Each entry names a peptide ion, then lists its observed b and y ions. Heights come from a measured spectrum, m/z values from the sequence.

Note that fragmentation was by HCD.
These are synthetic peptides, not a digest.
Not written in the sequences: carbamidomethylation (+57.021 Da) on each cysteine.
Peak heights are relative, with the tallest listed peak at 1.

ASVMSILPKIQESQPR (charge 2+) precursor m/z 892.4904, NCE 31
{159.076, 0.020} <b2>
{175.119, 0.030} <y1>
{258.145, 0.100} <b3>
{272.172, 0.060} <y2>
{389.185, 0.060} <b4>
{400.230, 0.020} <y3>
{476.217, 0.100} <b5>
{487.262, 0.080} <y4>
{493.275, 0.020} <y8^2+>
{541.801, 0.180} <y9^2+>
{589.301, 0.070} <b6>
{598.343, 0.080} <y10^2+>
{616.305, 0.040} <y5>
{654.885, 0.020} <y11^2+>
{698.401, 0.050} <y12^2+>
{702.385, 0.030} <b7>
{744.363, 0.100} <y6>
{763.922, 0.080} <y13^2+>
{813.456, 0.030} <y14^2+>
{856.972, 0.010} <y15^2+>
{857.448, 0.110} <y7>
{985.543, 0.040} <y8>
{1040.617, 0.020} <b10>
{1082.595, 1.000} <y9>
{1195.679, 0.260} <y10>
{1308.763, 0.060} <y11>
{1395.795, 0.090} <y12>
{1526.836, 0.030} <y13>

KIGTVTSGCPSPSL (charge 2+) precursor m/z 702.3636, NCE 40
{132.102, 0.040} <y1>
{219.134, 0.330} <y2>
{242.186, 0.020} <b2>
{316.187, 1.000} <y3>
{400.255, 0.020} <b4>
{403.219, 0.050} <y4>
{499.324, 0.080} <b5>
{500.271, 0.050} <y5>
{600.372, 0.060} <b6>
{687.404, 0.050} <b7>
{744.425, 0.080} <b8>
{904.456, 0.160} <b9>
{1088.541, 0.040} <b11>

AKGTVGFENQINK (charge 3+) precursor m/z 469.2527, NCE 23
{147.113, 0.200} <y1>
{200.139, 0.120} <b2>
{251.653, 0.010} <y4^2+>
{257.653, 0.030} <b6^2+>
{261.156, 0.480} <y2>
{308.674, 0.170} <y5^2+>
{331.187, 0.110} <b7^2+>
{358.208, 0.090} <b4>
{373.196, 0.120} <y6^2+>
{374.240, 0.390} <y3>
{395.708, 0.180} <b8^2+>
{446.730, 0.180} <y7^2+>
{452.730, 0.080} <b9^2+>
{457.277, 0.300} <b5>
{475.241, 0.090} <y8^2+>
{502.298, 0.220} <y4>
{514.298, 0.680} <b6>
{516.759, 0.230} <b10^2+>
{524.775, 0.040} <y9^2+>
{573.301, 0.050} <b11^2+>
{603.809, 0.020} <y11^2+>
{616.341, 1.000} <y5>
{630.323, 0.060} <b12^2+>
{661.367, 0.530} <b7>
{667.857, 0.020} <y12^2+>
{745.384, 0.630} <y6>
{790.409, 0.180} <b8>
{892.452, 0.060} <y7>
{904.452, 0.050} <b9>
{949.474, 0.070} <y8>
{1032.511, 0.090} <b10>

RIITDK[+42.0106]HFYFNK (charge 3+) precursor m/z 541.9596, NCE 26
{147.113, 0.120} <y1>
{261.156, 0.100} <y2>
{383.277, 0.020} <b3>
{408.224, 0.060} <y3>
{428.211, 0.140} <y6^2+>
{453.761, 0.410} <b7^2+>
{513.264, 1.000} <y7^2+>
{527.296, 0.440} <b8^2+>
{571.287, 0.180} <y4>
{599.351, 0.710} <b5>
{608.827, 0.480} <b9^2+>
{682.362, 0.320} <b10^2+>
{718.356, 0.310} <y5>
{734.385, 0.010} <y11^2+>
{739.383, 0.370} <b11^2+>
{769.457, 0.200} <b6>
{855.415, 0.080} <y6>
{906.516, 0.080} <b7>

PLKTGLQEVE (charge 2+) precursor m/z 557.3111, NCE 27
{148.060, 0.450} <y1>
{211.144, 0.190} <b2>
{247.129, 0.380} <y2>
{249.158, 0.010} <b5^2+>
{339.239, 0.130} <b3>
{369.729, 0.060} <b7^2+>
{376.171, 0.050} <y3>
{434.250, 1.000} <b8^2+>
{440.287, 0.040} <b4>
{483.785, 0.890} <b9^2+>
{497.308, 0.020} <b5>
{504.230, 0.050} <y4>
{610.392, 0.090} <b6>
{617.314, 0.140} <y5>
{738.451, 0.150} <b7>
{775.383, 0.050} <y7>
{867.493, 0.370} <b8>
{903.478, 0.240} <y8>
{966.562, 0.120} <b9>
{1016.562, 0.100} <y9>

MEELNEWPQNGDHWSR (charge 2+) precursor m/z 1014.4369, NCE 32
{175.119, 0.030} <y1>
{261.090, 0.200} <b2>
{262.151, 0.060} <y2>
{390.133, 0.230} <b3>
{448.230, 0.070} <y3>
{503.217, 0.060} <b4>
{548.750, 0.070} <y9^2+>
{585.289, 0.360} <y4>
{617.260, 0.040} <b5>
{641.789, 0.040} <y10^2+>
{700.316, 0.010} <y5>
{746.303, 0.110} <b6>
{757.338, 0.080} <y6>
{763.332, 0.010} <y12^2+>
{819.874, 0.010} <y13^2+>
{871.381, 0.070} <y7>
{932.382, 0.020} <b7>
{999.439, 0.060} <y8>
{1096.492, 1.000} <y9>
{1282.571, 0.210} <y10>
{1411.614, 0.080} <y11>
{1525.657, 0.080} <y12>
{1638.741, 0.020} <y13>
{1767.783, 0.010} <y14>

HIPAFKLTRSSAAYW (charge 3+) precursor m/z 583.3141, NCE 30
{205.097, 0.570} <y1>
{251.150, 1.000} <b2>
{368.160, 0.220} <y2>
{419.240, 0.020} <b4>
{655.372, 0.040} <b12^2+>
{690.891, 0.280} <b13^2+>
{749.396, 0.120} <y13^2+>
{772.423, 0.120} <b14^2+>
{941.448, 0.030} <y8>
{1054.532, 0.030} <y9>

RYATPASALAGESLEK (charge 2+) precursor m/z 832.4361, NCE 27
{147.113, 1.000} <y1>
{276.155, 0.522} <y2>
{389.239, 0.217} <y3>
{476.271, 0.478} <y4>
{492.257, 0.261} <b4>
{501.772, 0.348} <b10^2+>
{638.320, 0.130} <b13^2+>
{662.336, 0.217} <y6>
{733.373, 0.391} <y7>
{747.378, 0.130} <b7>
{818.416, 0.435} <b8>
{931.500, 0.348} <b9>
{1002.537, 0.261} <b10>
{1172.616, 0.217} <y12>
{1188.601, 0.478} <b12>
{1275.633, 0.217} <b13>
{1388.717, 0.478} <b14>
{1517.759, 0.652} <b15>

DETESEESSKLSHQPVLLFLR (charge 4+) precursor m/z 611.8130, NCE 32
{175.119, 0.110} <y1>
{245.077, 0.760} <b2>
{288.203, 0.040} <y2>
{331.223, 0.010} <y5^2+>
{346.124, 0.160} <b3>
{429.284, 0.320} <y7^2+>
{435.271, 0.170} <y3>
{484.301, 0.190} <y12^3+>
{487.211, 0.030} <b13^3+>
{542.323, 0.020} <y14^3+>
{548.355, 0.240} <y4>
{561.843, 0.040} <y9^2+>
{585.337, 0.020} <y15^3+>
{595.271, 0.010} <b16^3+>
{605.359, 0.030} <y10^2+>
{628.351, 0.020} <y16^3+>
{657.362, 0.230} <y17^3+>
{661.440, 0.410} <y5>
{661.901, 0.030} <y11^2+>
{700.376, 0.100} <y18^3+>
{725.948, 0.040} <y12^2+>
{734.058, 0.230} <y19^3+>
{760.508, 0.100} <y6>
{812.980, 0.180} <y14^2+>
{857.561, 1.000} <y7>
{877.502, 0.160} <y15^2+>
{942.023, 0.080} <y16^2+>
{985.539, 0.260} <y17^2+>
{1050.060, 0.020} <y18^2+>
{1122.678, 0.020} <y9>
{1209.710, 0.030} <y10>

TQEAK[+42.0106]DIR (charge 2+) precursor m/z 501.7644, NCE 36
{175.119, 0.270} <y1>
{230.114, 0.370} <b2>
{287.171, 0.030} <y4^2+>
{288.203, 0.510} <y2>
{322.690, 0.030} <y5^2+>
{359.156, 0.050} <b3>
{403.230, 0.250} <y3>
{573.336, 0.260} <y4>
{644.373, 0.560} <y5>
{773.415, 1.000} <y6>
{901.474, 0.030} <y7>